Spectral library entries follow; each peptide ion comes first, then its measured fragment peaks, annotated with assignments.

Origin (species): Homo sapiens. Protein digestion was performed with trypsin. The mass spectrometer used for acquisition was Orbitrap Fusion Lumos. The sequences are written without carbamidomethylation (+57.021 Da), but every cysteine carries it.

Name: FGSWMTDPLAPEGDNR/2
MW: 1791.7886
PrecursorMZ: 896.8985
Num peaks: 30
148.485 37
159.091 168 W immonium
160.555 40
208.292 39
226.723 42
244.130 62
261.159 55
274.116 63 b3-H2O
280.645 48
289.160 155 y2
292.128 63 b3
298.653 42
312.138 45
380.145 56
460.196 66 b4-H2O
461.211 88 y4
467.225 92
687.306 422 y6
758.345 152 y7
819.610 49
839.350 56
968.272 86
968.479 999 y9
1083.501 117 y10
1084.518 74
1184.553 209 y11
1196.552 139
1299.673 90
1315.590 157 y12
1622.012 56
Est. probability: 99%

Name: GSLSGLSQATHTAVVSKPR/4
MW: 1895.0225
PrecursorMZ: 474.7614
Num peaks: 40
173.127 287 int SL-CO
175.118 335 y1
181.060 205
185.164 170
201.123 202 int SL
217.137 162
219.149 287
227.066 155
240.134 263 b3-H2O
258.144 174 b3
272.171 153 y2
283.144 390
284.172 231
341.109 332
345.177 148 b4
401.217 212
456.257 226
487.299 373 y4
504.174 169
522.186 175
557.305 861
558.218 356
583.837 296 y11++
586.368 288 y5
638.316 510
639.333 203
647.861 154 y12++
682.378 161 y13-H2O++
682.871 154 y13-NH3++
685.436 225 y6
688.346 954
691.381 999 y13++
702.348 317
756.471 199 y7
776.437 179 y15++
801.411 559 b9
820.448 159
849.416 155
857.526 284 y8
900.497 167
Est. probability: 99%